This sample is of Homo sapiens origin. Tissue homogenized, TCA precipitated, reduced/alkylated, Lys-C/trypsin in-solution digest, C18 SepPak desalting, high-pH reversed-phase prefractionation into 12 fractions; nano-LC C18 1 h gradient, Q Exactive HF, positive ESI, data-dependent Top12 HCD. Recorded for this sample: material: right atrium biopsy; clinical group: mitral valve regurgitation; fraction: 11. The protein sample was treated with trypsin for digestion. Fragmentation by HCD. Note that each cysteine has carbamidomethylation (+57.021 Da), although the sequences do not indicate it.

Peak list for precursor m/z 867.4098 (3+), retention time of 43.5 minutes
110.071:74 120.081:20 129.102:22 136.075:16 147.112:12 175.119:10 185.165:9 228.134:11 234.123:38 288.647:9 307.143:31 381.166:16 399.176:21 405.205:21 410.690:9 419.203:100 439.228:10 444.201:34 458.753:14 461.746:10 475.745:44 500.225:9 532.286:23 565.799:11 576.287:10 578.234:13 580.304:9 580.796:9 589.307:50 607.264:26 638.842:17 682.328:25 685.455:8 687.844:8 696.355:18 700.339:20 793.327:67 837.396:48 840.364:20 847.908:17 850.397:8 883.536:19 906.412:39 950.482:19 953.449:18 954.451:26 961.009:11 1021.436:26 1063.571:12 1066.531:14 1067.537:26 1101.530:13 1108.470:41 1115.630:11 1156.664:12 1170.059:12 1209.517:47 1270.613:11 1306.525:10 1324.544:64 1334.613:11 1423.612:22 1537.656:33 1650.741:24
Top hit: NFHTSIHILNVDTSDIGEYHCK [0.99]
Monoisotopic mass: 2599.2125 Da; Share of listed intensity explained: 79%; Backbone bonds with an ion: 18 of 21; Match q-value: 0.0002; Protein match: Titin (TTN, Q8WZ42); Residues: 6496-6517; Measured neutral mass: 2599.208 Da
Fragment annotation: {"b7++": 419.203, "H immonium": 110.071, "y6+": 793.327, "y11+": 1324.544, "b10++": 589.307, "b7+": 837.396, "y10+": 1209.517, "b8++": 475.745, "y9+": 1108.470, "y7+": 906.412, "a2+": 234.123, "y3+": 444.201, "y13+": 1537.656, "y2+": 307.143, "y4+": 607.264, "y8+": 1021.436, "b6-H2O+": 682.328, "y14+": 1650.741, "b9++": 532.286, "y1-H2O+": 129.102, "y12+": 1423.612, "b3+": 399.176, "b6+": 700.339, "F immonium": 120.081, "b8+": 950.482, "b12++": 696.355, "b11++": 638.842, "b15++": 847.908, "b3-H2O+": 381.166, "Y immonium": 136.075, "y19++": 1101.530, "b9+": 1063.571, "y20++": 1170.059, "y1+": 147.112, "internal-LN": 228.134, "y11-H2O+": 1306.525, "internal-HTSI": 439.228, "b4+": 500.225, "b10-NH3++": 580.796, "b10-H2O++": 580.304, "b7-NH3++": 410.690, "b12-NH3++": 687.844}